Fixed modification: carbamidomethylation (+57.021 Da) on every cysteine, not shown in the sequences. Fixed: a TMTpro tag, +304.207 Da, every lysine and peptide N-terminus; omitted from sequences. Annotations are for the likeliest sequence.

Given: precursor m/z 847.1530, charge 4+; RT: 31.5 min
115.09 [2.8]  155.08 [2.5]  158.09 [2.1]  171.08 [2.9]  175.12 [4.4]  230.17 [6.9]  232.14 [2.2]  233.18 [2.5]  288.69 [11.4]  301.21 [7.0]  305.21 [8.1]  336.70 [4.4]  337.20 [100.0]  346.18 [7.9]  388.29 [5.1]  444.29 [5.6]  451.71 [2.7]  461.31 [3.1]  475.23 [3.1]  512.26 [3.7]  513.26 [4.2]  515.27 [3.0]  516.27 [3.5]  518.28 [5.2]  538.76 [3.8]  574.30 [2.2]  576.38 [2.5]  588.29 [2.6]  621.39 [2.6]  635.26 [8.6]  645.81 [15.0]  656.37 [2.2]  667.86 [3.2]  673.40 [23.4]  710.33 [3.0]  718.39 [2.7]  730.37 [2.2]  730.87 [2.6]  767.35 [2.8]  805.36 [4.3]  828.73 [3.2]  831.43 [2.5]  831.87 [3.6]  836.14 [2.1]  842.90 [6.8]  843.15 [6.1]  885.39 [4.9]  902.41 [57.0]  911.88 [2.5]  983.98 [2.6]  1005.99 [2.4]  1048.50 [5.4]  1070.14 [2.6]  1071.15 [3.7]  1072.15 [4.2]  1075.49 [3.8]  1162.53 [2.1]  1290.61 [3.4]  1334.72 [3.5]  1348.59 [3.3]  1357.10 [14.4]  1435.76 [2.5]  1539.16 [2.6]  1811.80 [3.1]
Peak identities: int PG 155.08, y1-17 158.09, y1 175.12, y2 232.14, tag ion 305.21, b3(2+) 337.20, y3 346.18, y8(2+) 451.71, b1 461.31, y4 475.23, b7(2+) 538.76, b8(2+) 588.29, y5 635.26, b9(2+) 645.81, b3-17 656.37, y9(2+) 667.86, b3 673.40, b10(2+) 710.33, y10(2+) 718.39, b11(2+) 767.35, y7 805.36, b16(3+) 828.73, b12(2+) 831.87, precursor-17(4+) 842.90, precursor-17(4+)+i 843.15, y8-17 885.39, y8 902.41, b13(2+) 911.88, y14(2+) 983.98, y15(2+) 1048.50, b9 1290.61, y9 1334.72, y21-17(2+) 1348.59, y21(2+) 1357.10, y10 1435.76
Top candidate: RPDGEGCVDENECQTKPGICENGR
P(correct): 99%
PTMs: only the fixed ones
Elemental formula: C123[13C]14H223N39[15N]4O50S3
Bonds covered: 18 of 23
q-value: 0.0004
Order not fixed by the main ion series: P2-D3, G4-C7, G18-I19

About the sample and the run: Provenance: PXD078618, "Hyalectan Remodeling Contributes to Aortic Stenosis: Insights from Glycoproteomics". Species sampled: Homo sapiens. Conditions of this sample: material: aortic valve leaflet; extract: guanidine HCl extract, glycopeptide enriched (HILIC-Z); multiplexed groups: control valve, noncalcified and calcified regions of diseased valve, pooled reference. enzyme=trypsin. Mass spectrometer: Orbitrap Ascend. Fragmentation method: HCD.